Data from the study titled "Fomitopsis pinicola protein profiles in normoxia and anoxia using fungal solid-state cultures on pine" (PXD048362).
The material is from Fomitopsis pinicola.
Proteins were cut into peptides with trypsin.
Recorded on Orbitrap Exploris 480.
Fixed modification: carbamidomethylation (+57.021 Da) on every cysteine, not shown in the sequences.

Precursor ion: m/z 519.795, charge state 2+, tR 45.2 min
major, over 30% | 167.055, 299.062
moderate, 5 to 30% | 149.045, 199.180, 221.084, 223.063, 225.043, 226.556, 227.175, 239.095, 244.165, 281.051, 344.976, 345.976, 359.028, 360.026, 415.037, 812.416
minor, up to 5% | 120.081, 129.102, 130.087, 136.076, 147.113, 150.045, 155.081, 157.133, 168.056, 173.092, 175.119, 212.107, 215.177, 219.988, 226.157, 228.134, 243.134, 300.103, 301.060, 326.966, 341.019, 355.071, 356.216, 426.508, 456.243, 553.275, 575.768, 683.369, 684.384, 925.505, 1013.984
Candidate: LLELNPDPK (prob. 0.90)
Formula: C47H79N11O15
Matched intensity: 14%
Peak assignments: 147.113 y1, 244.165 y2, 456.243 y4, 683.369 y6, 812.416 y7, 925.505 y8, 227.175 b2, 356.216 b3, 129.102 y1-18, 130.087 y1-17, 199.180 a2